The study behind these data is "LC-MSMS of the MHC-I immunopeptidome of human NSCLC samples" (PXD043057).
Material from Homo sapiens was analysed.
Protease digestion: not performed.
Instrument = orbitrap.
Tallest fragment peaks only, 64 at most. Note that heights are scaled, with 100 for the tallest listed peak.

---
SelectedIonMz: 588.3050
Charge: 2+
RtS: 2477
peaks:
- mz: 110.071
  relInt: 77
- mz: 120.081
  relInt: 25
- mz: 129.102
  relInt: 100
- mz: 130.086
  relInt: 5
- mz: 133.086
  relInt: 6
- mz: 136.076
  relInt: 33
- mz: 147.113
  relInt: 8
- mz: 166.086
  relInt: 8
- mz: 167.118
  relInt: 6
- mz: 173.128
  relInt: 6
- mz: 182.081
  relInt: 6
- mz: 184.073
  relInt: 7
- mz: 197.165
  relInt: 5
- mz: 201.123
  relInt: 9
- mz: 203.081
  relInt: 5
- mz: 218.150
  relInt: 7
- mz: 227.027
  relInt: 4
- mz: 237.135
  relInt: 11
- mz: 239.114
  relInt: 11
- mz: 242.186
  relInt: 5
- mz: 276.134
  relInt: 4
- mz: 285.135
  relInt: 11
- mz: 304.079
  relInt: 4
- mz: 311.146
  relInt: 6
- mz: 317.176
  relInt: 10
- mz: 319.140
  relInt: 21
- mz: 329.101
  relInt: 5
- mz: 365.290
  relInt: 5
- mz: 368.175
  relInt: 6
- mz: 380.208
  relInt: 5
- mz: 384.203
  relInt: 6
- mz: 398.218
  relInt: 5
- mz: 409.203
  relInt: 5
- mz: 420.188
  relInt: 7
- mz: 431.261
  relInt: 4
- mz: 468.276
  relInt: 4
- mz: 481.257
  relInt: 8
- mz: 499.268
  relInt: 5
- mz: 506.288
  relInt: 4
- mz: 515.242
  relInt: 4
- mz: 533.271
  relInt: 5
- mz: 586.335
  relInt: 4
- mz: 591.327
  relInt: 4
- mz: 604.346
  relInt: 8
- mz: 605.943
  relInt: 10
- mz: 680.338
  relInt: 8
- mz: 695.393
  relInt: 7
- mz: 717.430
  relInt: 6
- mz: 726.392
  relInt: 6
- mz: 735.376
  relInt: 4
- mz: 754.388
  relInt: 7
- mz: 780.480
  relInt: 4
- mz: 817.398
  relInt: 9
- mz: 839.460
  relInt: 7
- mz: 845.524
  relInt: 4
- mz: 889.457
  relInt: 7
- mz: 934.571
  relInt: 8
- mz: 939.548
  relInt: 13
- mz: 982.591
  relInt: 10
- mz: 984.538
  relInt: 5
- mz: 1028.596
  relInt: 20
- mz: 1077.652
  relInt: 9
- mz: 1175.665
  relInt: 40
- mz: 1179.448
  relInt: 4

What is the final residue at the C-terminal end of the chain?
Y (tyrosine).

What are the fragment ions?
mz,ion
110.071,imm. H
136.076,imm. Y
120.081,imm. F
319.140,y2
817.398,y6
680.338,y5
420.188,y3
839.460,b7-H2O
368.175,internal-MVH
384.203,internal-VHF
182.081,y1
409.203,y6(2+)
533.271,y4
499.268,internal-HFLT
398.218,internal-HFL
515.242,internal-MVHF

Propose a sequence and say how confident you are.
- KMVHFLTHY (0.99)